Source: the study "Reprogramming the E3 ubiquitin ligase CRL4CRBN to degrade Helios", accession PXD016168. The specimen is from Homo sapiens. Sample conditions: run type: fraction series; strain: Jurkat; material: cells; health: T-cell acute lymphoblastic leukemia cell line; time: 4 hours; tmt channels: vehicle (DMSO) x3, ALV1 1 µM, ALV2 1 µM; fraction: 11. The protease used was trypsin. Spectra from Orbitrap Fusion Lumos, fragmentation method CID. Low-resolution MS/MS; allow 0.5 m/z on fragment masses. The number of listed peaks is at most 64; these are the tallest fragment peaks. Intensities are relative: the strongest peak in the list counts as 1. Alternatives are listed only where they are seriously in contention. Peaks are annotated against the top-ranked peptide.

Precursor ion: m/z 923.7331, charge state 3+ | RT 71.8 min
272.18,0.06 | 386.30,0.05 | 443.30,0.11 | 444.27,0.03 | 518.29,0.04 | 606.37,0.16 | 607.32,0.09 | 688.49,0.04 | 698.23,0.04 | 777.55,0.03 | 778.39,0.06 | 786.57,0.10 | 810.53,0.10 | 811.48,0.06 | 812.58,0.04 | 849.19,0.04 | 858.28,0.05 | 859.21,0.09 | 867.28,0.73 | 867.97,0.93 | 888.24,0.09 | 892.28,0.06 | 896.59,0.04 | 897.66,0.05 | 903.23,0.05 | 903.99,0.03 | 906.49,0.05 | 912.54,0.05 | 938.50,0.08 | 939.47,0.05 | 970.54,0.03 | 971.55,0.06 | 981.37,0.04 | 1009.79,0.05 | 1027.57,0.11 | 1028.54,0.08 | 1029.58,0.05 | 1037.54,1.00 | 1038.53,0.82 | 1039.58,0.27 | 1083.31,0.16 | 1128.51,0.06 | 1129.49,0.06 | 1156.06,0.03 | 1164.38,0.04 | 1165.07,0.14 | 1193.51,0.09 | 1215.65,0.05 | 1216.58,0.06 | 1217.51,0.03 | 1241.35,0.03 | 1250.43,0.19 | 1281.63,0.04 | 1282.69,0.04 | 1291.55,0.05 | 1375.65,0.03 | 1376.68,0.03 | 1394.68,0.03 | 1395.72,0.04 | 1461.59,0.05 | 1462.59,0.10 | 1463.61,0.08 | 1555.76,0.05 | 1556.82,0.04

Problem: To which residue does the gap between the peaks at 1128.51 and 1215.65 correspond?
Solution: Between the peaks lies a gap of 87.14, matching serine (S), for which the residue mass is 87.03.

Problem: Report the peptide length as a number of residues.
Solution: 24 residues long.

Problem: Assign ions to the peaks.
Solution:
* 272.18 = y2
* 386.30 = y3
* 443.30 = y4
* 606.37 = y5
* 810.53 = y7
* 970.54 = y8
* 1027.57 = y9
* 1128.51 = y10
* 1215.65 = y11
* 1375.65 = y12
* 688.49 = y12++
* 867.28 = y15++
* 938.50 = b8
* 1037.54 = b9
* 1281.63 = b11
* 1394.68 = b12
* 1376.68 = b12-H2O
* 811.48 = y7 iso1
* 939.47 = b8 iso1
* 1028.54 = y9 iso1
* 1038.53 = b9 iso1

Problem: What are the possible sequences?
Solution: [Acetyl]-AQETNHSQVPM[Oxidation]LC[Carbamidomethyl]STGC[Carbamidomethyl]GFYGNPR (confidence 0.99)

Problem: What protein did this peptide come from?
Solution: AN1-type zinc finger protein 6 (ZFAND6, Q6FIF0), residues 2 to 25.

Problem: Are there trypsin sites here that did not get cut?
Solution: None were missed.

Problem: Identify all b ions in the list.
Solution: b8, b9, b11 and b12.

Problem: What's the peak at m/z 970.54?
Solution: That peak, m/z 970.54, is y8: the last 8 residues (CGFYGNPR), charge 1+.